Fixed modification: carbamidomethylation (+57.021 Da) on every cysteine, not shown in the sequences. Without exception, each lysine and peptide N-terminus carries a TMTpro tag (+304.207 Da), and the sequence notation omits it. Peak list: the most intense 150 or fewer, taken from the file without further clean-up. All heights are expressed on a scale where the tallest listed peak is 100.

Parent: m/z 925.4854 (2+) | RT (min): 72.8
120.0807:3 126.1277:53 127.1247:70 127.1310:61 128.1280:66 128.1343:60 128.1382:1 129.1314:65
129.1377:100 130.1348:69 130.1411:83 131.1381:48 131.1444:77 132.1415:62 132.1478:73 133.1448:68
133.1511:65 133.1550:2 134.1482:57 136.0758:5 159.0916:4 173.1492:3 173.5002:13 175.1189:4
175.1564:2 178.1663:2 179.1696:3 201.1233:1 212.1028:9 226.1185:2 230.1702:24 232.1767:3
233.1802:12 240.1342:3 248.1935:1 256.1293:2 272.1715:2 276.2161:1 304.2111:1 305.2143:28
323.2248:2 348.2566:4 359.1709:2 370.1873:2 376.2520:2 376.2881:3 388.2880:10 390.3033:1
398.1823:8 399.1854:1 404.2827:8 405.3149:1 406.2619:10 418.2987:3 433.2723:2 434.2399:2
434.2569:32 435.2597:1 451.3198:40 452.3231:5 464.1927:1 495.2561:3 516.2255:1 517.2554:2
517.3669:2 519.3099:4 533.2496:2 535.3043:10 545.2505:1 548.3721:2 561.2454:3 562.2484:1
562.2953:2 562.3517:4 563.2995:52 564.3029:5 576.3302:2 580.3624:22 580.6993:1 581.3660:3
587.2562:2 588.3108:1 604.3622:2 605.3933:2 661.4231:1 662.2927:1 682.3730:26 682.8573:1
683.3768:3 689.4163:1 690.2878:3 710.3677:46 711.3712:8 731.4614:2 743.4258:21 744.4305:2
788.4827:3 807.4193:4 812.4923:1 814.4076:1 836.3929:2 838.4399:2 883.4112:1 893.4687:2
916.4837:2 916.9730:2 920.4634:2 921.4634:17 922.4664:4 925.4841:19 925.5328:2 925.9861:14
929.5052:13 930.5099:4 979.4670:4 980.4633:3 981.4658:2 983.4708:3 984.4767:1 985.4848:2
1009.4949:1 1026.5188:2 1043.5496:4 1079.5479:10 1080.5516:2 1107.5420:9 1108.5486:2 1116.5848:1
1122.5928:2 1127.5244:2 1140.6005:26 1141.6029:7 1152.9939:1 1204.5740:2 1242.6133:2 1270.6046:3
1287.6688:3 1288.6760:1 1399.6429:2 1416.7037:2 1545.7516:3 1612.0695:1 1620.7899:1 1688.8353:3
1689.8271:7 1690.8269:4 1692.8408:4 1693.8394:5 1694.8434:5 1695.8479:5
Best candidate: EEFPNWYEK (high)
Modified residues: only the fixed ones
Theoretical neutral mass: 1848.9543 Da
Matched intensity: 87%
Cleavages seen: 8 of 8
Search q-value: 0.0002
Protein match: Tyrosine-protein kinase BAZ1B (Baz1b, A6J0E2)
Fragment assignments:
y(1) 451.32
y(2) 580.36
y(3) 743.43
y(4) 929.51
y(5) 1043.55
y(6) 1140.60
y(7) 1287.67
y(8) 1416.70
b(1) 434.26
b(2) 563.30
b(3) 710.37
b(4) 807.42
b(5) 921.46
b(6) 1107.54
b(7) 1270.60
b(8) 1399.64
y(2)-H2O 562.35
y(5)-NH3 1026.52
y(6)-H2O 1122.59
y(6)-NH3 2+ 562.30
a(1) 406.26
a(2) 535.30
a(3) 682.37
a(5) 893.47
a(6) 1079.55
a(7) 1242.61
prec-H2O 2+ 916.48
prec-NH3 2+ 916.97
prec 2+ 925.48
PN internal 212.10
FPN internal 359.17
PNW internal 398.18
NWY internal 464.19
FPNW internal 545.25
PNWY internal 561.25
PNWYE internal 690.29
imm F 120.08
imm Y 136.08
imm W 159.09
intact tag 305.21
reporter 126.13
reporter 127.12
reporter 127.13
reporter 128.13
reporter 128.13
reporter 128.14
reporter 129.13
reporter 129.14
reporter 130.13
reporter 130.14
reporter 131.14
reporter 131.14
reporter 132.14
reporter 132.15
reporter 133.14
reporter 133.15
reporter 133.16
reporter 134.15
PNW internal 13C 399.19
b(1) 13C 435.26
y(1) 13C 452.32
PNWY internal 13C 562.25
b(2) 13C 564.30
y(2) 13C 581.37
a(3) 13C 683.38
b(3) 13C 711.37
y(3) 13C 744.43
b(5) 13C 922.47
prec 2+ 13C 925.99
y(4) 13C 930.51
a(6) 13C 1080.55
b(6) 13C 1108.55
y(6) 13C 1141.60
y(7) 13C 1288.68

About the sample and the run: Sample: Rattus norvegicus. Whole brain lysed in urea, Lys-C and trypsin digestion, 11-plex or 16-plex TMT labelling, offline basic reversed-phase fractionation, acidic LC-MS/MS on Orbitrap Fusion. Conditions of this sample: material: whole brain. The proteins underwent trypsin digestion. Instrument and fragmentation method: Orbitrap Fusion, HCD.